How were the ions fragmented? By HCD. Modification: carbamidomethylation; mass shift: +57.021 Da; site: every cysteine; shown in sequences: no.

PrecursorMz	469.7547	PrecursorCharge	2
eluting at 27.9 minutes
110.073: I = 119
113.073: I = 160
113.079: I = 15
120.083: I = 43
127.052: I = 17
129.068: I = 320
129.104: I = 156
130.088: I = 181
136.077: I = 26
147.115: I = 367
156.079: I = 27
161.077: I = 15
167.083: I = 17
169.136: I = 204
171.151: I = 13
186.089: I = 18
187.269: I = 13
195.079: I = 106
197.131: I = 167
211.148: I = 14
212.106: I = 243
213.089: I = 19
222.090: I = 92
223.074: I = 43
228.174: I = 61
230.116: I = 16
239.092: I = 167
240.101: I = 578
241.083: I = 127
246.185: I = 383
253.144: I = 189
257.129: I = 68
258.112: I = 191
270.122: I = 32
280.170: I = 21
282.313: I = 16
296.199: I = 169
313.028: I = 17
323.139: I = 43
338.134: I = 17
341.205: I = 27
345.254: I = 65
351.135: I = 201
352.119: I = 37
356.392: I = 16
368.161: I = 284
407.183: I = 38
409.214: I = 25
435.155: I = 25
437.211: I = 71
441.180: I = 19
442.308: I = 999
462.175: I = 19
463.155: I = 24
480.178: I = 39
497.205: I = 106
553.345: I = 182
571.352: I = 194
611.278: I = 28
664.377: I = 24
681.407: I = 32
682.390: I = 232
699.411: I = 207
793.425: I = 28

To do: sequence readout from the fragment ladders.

Taking the precursor at m/z 469.7547 with its charge of 2+, we get a neutral mass of 937.495 Da.

y ions, from the C-terminus, starting at water plus a proton (19.018):
y1 147.115: +128.097 = K
y2 246.185: +99.070 = V
y3 345.254: +99.069 = V
y4 442.308: +97.054 = P
y5 571.352: +129.044 = E
y6 699.411: +128.059 = Q
From the last y ion up to MH+: 239.09 = a gap (residues unknown)

Start at 1.007 (a proton) and follow the b series from the N-terminus:
b? 240.101: +239.094 = a gap (residues unknown)
b? 368.161: +128.060 = Q
b? 497.205: +129.044 = E

The steps fix [gap 239.094]QEPVVK, where a mass stands for residues that they leave open.

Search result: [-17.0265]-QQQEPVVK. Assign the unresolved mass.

- [-17.0265]-QQ: calculated 239.091, observed 239.094
The peptide's calculated mass is 937.487 Da.

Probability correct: 0.99
Fragment assignments:
y1 +K: 147.115
y2 +V: 246.185
y3 +V: 345.254
y4 +P: 442.308
y5 +E: 571.352
y6 +Q: 699.411
b2 +[-17.0265]-QQ: 240.101
b3 +Q: 368.161
b4 +E: 497.205
y1-18: 129.104
y1-17: 130.088
y2-18: 228.174
y5-18: 553.345
y6-18: 681.407
y6-17: 682.390
y6-18(2+): 341.205
b2-18: 222.090
b2-17: 223.074
b3-17: 351.135
b4-17: 480.178
a2: 212.106
PV-28 internal: 169.136
PV internal: 197.131
QE-28 internal: 230.116
QQ internal: 257.129
QE internal: 258.112
PVV internal: 296.199